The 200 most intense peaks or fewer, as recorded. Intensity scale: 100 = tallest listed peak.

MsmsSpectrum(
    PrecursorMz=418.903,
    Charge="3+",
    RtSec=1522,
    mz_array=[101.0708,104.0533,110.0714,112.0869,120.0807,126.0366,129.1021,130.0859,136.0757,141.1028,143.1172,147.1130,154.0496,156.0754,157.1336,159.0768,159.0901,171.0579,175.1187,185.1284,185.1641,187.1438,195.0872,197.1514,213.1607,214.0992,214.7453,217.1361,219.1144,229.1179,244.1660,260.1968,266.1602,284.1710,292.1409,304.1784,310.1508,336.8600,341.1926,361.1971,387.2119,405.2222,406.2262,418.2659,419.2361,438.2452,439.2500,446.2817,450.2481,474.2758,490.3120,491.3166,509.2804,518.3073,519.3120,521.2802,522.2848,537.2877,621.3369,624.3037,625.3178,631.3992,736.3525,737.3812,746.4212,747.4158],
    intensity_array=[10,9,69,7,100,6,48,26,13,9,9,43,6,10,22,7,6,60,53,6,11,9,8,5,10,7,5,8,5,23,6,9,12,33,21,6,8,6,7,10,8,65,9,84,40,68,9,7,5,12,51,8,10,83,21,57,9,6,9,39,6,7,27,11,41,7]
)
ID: RFTILDAPGHK 0.99
Calculated mass: 1253.6881 Da
Intensity explained: 58%
Backbone bonds with an ion: 9 of 10
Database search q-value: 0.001
Residues whose order the peaks leave open: R1-F2
Ion assignments: y1 147.1130, y2 284.1710, y3 341.1926, y4 438.2452, y5 509.2804, y6 624.3037, y7 737.3812, b2 304.1784, b3 405.2222, b4 518.3073, b5 631.3992, b6 746.4212, y1-H2O 129.1021, y1-NH3 130.0859, y2-H2O 266.1602, b3-H2O 387.2119, a4 490.3120, internal GH 195.0872, internal LD 229.1179, internal PGH 292.1409, Imm-H 110.0714, Imm-R-NH3 112.0869, Imm-F 120.0807, b3 isotope 406.2262, y4 isotope 439.2500, a4 isotope 491.3166, b4 isotope 519.3120

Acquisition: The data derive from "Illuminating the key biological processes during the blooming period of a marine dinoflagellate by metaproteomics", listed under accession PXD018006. Sampled organism(s): Prorocentrum donghaiense. Sample conditions: material: cells (field phytoplankton); setting: coastal sea, dinoflagellate bloom area; extract: tryptic peptides, high-pH reversed-phase fraction. Proteins were subjected to digestion with trypsin. Note that the data were acquired on Q Exactive HF with HCD fragmentation.